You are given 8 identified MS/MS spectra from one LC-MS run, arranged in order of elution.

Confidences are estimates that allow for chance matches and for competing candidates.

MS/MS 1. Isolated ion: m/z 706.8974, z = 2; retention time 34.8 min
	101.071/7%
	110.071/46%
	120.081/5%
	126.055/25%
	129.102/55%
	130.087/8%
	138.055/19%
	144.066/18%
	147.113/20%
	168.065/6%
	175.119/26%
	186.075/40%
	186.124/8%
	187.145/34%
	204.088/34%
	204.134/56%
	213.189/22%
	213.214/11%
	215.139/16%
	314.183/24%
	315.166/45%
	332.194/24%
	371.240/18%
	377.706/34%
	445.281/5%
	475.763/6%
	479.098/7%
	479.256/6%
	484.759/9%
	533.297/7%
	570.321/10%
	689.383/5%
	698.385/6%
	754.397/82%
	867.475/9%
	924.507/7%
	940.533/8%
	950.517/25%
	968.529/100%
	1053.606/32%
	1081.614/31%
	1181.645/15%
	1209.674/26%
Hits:
- TIRPGNDLTIQGK 99%
Monoisotopic mass: 1411.7783 Da
Explained peaks:
  147.113 y1
  204.134 y2
  332.194 y3
  445.281 y4
  215.139 b2
  371.240 b3
  754.397 b7
  867.475 b8
  968.529 b9
  484.759 b9++
  1081.614 b10
  1209.674 b11
  129.102 y1-H2O
  130.087 y1-NH3
  186.124 y2-H2O
  314.183 y3-H2O
  315.166 y3-NH3
  1181.645 y11-NH3
  950.517 b9-H2O
  475.763 b9-H2O++
  187.145 a2
  1053.606 a10
  698.385 precursor-NH3++
  101.071 imm(Q)

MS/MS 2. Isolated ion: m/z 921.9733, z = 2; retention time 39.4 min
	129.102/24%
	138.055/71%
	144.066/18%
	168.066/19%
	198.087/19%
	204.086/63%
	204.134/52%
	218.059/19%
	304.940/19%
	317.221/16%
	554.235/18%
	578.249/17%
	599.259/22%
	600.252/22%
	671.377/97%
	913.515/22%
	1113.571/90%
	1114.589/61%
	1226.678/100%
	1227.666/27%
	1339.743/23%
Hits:
- GC[+57.0215]ANTIIAENKPGEAIGK 90%
Monoisotopic mass: 1841.9305 Da
Explained peaks:
  204.134 y2
  317.221 y3
  671.377 y7
  913.515 y9
  1113.571 y11
  1226.678 y12
  1339.743 y13
  218.059 b2
  129.102 y1-H2O
  599.259 b6-H2O
  600.252 b6-NH3

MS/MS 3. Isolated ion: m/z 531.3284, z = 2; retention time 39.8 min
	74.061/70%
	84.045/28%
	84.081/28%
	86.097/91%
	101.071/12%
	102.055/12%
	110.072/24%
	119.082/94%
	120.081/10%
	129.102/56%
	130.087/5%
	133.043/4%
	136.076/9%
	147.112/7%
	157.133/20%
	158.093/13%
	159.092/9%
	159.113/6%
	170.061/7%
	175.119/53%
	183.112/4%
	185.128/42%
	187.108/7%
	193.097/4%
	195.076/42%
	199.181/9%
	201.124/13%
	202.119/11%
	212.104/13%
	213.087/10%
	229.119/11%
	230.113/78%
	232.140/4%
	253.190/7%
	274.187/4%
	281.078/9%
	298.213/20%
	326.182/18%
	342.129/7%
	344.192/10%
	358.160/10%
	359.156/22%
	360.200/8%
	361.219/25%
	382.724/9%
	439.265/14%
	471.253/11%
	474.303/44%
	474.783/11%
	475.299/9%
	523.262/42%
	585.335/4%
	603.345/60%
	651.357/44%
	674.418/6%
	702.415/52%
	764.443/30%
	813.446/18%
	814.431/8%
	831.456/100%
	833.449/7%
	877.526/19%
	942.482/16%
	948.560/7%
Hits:
- IALLKGYQR 99%
Monoisotopic mass: 1060.6393 Da
Explained peaks:
  175.119 y1
  523.262 y4
  651.357 y5
  326.182 y5++
  764.443 y6
  382.724 y6++
  877.526 y7
  439.265 y7++
  948.560 y8
  474.783 y8++
  185.128 b2
  298.213 b3
  158.093 y1-NH3
  157.133 a2
  84.045 imm(Q-NH3)
  84.081 imm(K-NH3)
  86.097 imm(L/I)
  101.071 imm(Q)
  136.076 imm(Y)

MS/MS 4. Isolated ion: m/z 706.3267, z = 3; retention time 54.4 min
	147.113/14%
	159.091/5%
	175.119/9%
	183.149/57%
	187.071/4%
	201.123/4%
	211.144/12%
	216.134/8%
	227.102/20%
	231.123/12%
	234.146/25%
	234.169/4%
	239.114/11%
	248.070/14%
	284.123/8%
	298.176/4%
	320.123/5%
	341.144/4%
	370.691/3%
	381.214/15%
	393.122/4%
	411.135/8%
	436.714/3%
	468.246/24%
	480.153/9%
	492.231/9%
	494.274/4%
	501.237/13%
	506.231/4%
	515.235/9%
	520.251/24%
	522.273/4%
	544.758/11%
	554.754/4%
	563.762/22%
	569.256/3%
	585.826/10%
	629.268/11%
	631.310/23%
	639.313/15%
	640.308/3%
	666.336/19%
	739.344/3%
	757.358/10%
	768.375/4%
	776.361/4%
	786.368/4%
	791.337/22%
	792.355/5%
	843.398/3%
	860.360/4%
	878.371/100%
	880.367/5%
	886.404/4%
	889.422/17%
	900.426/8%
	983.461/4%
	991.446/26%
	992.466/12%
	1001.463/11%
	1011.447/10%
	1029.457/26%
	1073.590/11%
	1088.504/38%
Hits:
- [+42.0106]-TEKHTFGGEPISC[+57.0215]YSFSK 98%
Monoisotopic mass: 2115.9572 Da
Explained peaks:
  147.113 y1
  234.146 y2
  381.214 y3
  468.246 y4
  631.310 y5
  791.337 y6
  878.371 y7
  991.446 y8
  1088.504 y9
  544.758 y9++
  639.313 b5
  786.368 b6
  843.398 b7
  900.426 b8
  1029.457 b9
  515.235 b9++
  563.762 b10++
  216.134 y2-H2O
  860.360 y7-H2O
  629.268 y11-NH3++
  520.251 b4-H2O
  768.375 b6-H2O
  1011.447 b9-H2O
  506.231 b9-H2O++
  554.754 b10-H2O++
  1001.463 a9
  183.149 int(PI-CO)
  187.071 int(GE)
  201.123 int(IS)
  211.144 int(PI)
  227.102 int(EP)
  239.114 int(HT)
  248.070 int(SC[+57.0215])
  284.123 int(GEP)
  298.176 int(PIS)
  341.144 int(GGEP)
  393.122 int(SC[+57.0215]Y-H2O)
  411.135 int(SC[+57.0215]Y)

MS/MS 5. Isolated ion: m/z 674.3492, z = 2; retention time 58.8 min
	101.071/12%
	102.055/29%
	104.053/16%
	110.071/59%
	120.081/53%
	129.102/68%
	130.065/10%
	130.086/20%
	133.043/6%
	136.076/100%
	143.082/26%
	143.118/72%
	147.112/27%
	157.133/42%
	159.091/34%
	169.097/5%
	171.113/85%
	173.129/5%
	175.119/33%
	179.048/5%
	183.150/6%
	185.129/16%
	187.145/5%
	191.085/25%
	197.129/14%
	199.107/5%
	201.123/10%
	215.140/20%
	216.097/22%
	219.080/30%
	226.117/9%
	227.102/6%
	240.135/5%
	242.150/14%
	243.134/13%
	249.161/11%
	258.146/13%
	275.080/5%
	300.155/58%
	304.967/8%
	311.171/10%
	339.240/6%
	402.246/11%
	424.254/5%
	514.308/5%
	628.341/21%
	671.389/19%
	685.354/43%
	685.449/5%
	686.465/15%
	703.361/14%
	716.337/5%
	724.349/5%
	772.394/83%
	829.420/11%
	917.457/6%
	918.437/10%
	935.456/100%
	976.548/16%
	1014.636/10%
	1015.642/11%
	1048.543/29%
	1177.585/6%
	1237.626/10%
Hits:
- GLEIYSGPENIR 99%
Monoisotopic mass: 1346.6830 Da
Explained peaks:
  175.119 y1
  402.246 y3
  628.341 y5
  772.394 y7
  935.456 y8
  1048.543 y9
  1177.585 y10
  171.113 b2
  300.155 b3
  918.437 y8-NH3
  143.118 a2
  199.107 int(PE-CO)
  215.140 int(LE-CO)
  227.102 int(PE)
  243.134 int(LE)
  102.055 imm(E)
  136.076 imm(Y)

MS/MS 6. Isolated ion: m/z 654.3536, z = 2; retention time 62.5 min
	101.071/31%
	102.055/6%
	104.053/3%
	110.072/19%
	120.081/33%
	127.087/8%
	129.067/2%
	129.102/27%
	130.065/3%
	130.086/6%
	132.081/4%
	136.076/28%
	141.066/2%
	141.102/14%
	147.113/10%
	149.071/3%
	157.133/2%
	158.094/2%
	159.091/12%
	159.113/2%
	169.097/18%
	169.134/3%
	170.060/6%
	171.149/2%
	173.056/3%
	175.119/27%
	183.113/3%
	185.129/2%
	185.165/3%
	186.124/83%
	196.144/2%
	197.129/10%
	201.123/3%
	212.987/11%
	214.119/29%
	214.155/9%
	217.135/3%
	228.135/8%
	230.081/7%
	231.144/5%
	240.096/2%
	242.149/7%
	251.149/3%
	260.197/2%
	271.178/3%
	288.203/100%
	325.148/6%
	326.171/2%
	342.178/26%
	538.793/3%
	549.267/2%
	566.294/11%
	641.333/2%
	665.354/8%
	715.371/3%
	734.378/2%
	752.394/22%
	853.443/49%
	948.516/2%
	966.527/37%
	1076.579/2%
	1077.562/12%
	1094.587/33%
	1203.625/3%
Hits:
- NVQLTSVYDIR 99%
Monoisotopic mass: 1306.6881 Da
Explained peaks:
  175.119 y1
  288.203 y2
  566.294 y4
  752.394 y6
  853.443 y7
  966.527 y8
  1094.587 y9
  214.119 b2
  342.178 b3
  158.094 y1-NH3
  271.178 y2-NH3
  549.267 y4-NH3
  734.378 y6-H2O
  948.516 y8-H2O
  1076.579 y9-H2O
  1077.562 y9-NH3
  538.793 y9-H2O++
  325.148 b3-NH3
  186.124 a2
  214.155 int(QL-CO)
  228.135 int(VQ)
  242.149 int(QL)
  101.071 imm(Q)
  136.076 imm(Y)

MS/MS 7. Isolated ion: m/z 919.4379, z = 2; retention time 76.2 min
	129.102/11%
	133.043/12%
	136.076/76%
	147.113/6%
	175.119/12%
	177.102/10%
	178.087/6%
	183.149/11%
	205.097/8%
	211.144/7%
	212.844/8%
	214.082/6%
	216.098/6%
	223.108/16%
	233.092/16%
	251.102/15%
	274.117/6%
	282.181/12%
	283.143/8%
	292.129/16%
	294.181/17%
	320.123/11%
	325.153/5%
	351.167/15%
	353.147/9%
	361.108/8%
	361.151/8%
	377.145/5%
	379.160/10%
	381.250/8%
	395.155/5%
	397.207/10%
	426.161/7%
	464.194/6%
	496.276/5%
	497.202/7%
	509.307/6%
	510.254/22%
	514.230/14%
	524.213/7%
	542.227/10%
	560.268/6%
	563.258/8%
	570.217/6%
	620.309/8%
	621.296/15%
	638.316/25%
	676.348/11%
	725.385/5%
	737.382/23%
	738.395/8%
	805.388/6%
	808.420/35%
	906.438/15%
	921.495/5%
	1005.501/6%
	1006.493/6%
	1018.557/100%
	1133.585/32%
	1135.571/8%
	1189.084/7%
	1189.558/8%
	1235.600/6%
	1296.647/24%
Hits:
- YSSGFYDPIAVQSEFK 99%
Monoisotopic mass: 1836.8570 Da
Explained peaks:
  147.113 y1
  294.181 y2
  510.254 y4
  638.316 y5
  737.382 y6
  808.420 y7
  921.495 y8
  1018.557 y9
  1133.585 y10
  1296.647 y11
  251.102 b2
  395.155 b4
  542.227 b5
  129.102 y1-H2O
  620.309 y5-H2O
  233.092 b2-H2O
  320.123 b3-H2O
  377.145 b4-H2O
  524.213 b5-H2O
  223.108 a2
  514.230 a5
  177.102 int(GF-CO)
  183.149 int(PI-CO)
  205.097 int(GF)
  211.144 int(PI)
  216.098 int(QS)
  274.117 int(SGF-H2O)
  282.181 int(PIA)
  292.129 int(SGF)
  379.160 int(SSGF)
  381.250 int(PIAV)
  397.207 int(DPIA)
  509.307 int(PIAVQ)
  136.076 imm(Y)
Probable co-eluting peptide: MSC[+57.0215]PSC[+57.0215]PDRDISIAEMTELVC[+57.0215]ER (3+), giving y1 175.119, y3 464.194, y4 563.258, y5 676.348, y6 805.388, y7 906.438

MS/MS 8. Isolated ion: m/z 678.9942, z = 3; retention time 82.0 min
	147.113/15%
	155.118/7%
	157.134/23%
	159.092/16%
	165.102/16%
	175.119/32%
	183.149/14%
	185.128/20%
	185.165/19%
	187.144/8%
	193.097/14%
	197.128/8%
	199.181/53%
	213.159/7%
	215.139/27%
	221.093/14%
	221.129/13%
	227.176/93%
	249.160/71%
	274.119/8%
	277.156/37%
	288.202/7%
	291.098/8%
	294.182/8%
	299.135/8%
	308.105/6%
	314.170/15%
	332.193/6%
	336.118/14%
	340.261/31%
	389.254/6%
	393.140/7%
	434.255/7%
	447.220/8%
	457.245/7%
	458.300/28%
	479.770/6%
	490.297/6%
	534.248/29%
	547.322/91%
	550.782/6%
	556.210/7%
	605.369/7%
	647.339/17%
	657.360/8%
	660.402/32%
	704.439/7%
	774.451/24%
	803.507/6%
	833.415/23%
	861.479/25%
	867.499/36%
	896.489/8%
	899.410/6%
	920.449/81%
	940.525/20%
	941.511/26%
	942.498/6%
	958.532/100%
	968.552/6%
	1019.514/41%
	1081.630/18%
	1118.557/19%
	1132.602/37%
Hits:
- DGYGYLTFC[+57.0215]PSNLGTTLR 99%
Monoisotopic mass: 2033.9517 Da
Explained peaks:
  175.119 y1
  288.202 y2
  389.254 y3
  490.297 y4
  547.322 y5
  660.402 y6
  774.451 y7
  861.479 y8
  958.532 y9
  479.770 y9++
  1118.557 y10
  336.118 b3
  393.140 b4
  556.210 b5
  940.525 y9-H2O
  941.511 y9-NH3
  550.782 y10-H2O++
  899.410 b8-H2O
  299.135 int(PSN)
Probable co-eluting peptide: LLLVSWISDNAK (2+), giving y1 147.113, b2 227.176, y3 332.193, b3 340.261, y4 447.220, y5 534.248, y6 647.339, y7 833.415, y8 920.449, y9 1019.514, y10 1132.602

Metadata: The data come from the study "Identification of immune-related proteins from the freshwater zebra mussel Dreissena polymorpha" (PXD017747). In terms of species, the sample is from Dreissena polymorpha. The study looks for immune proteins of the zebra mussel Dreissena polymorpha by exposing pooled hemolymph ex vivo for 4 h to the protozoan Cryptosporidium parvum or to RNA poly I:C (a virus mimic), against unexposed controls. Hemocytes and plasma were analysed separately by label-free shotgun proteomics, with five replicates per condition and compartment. The proteins were cleaved with trypsin. Instrument used: Q Exactive HF.